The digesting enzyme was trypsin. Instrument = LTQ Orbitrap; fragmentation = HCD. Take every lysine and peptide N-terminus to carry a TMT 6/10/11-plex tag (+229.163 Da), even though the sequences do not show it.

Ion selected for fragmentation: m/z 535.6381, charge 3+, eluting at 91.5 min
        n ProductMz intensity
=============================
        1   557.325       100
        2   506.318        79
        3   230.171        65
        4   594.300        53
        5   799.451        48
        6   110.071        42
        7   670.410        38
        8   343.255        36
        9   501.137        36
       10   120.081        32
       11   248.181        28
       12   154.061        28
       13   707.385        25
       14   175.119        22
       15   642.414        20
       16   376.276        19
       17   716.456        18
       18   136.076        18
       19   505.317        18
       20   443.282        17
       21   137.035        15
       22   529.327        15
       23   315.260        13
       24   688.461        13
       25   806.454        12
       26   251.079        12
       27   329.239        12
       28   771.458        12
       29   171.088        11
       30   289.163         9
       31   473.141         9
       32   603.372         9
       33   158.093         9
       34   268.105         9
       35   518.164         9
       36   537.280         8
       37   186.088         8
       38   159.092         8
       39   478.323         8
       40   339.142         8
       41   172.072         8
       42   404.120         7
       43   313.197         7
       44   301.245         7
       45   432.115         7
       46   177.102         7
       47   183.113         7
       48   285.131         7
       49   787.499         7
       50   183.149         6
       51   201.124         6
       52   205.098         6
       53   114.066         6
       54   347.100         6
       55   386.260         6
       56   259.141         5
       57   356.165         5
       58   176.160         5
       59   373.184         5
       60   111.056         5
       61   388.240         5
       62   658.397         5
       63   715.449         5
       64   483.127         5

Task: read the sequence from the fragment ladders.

The neutral mass calculated from the precursor m/z 535.6381 and charge 3+ is 1603.892 Da.

y ions read from the C-terminal end; the starting point is water plus a proton (19.018):
y1 175.119: +156.101 = R
y? 537.280: +362.161 = a stretch that the mass alone does not identify
y? 594.300: +57.020 = G
y? 707.385: +113.085 = L/I
y? 806.454: +99.069 = V
MH+ minus the last y ion: 798.45 = a stretch that the mass alone does not identify

b series, read from the N-terminus, starting from a proton (1.007):
b1 329.239: +328.232 = V with the terminal +229.16
b2 386.260: +57.021 = G
b3 443.282: +57.022 = G
b4 557.325: +114.043 = N
b5 670.410: +113.085 = L/I
b6 799.451: +129.041 = E

Reading, N- to C-terminus: VGGNLEVLG[gap 362.161]R (unresolved stretches are given as masses). I and L are not distinguished.

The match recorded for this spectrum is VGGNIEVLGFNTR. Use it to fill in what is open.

362.161 Da is FNT, whose residues add up to 362.159.
The peptide's calculated mass is 1603.888 Da.

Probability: 99%
Peak labels: y(1)+ 175.119; y(4)+ 537.280; y(5)+ 594.300; y(6)+ 707.385; y(7)+ 806.454; b(1)+ 329.239; b(2)+ 386.260; b(3)+ 443.282; b(4)+ 557.325; b(5)+ 670.410; b(6)+ 799.451; y(1)-NH3+ 158.093; y(2)-NH3+ 259.141; y(3)-NH3+ 373.184; a(1)+ 301.245; a(4)+ 529.327; a(5)+ 642.414; a(6)+ 771.458; imm F 120.081; cleaved tag 230.171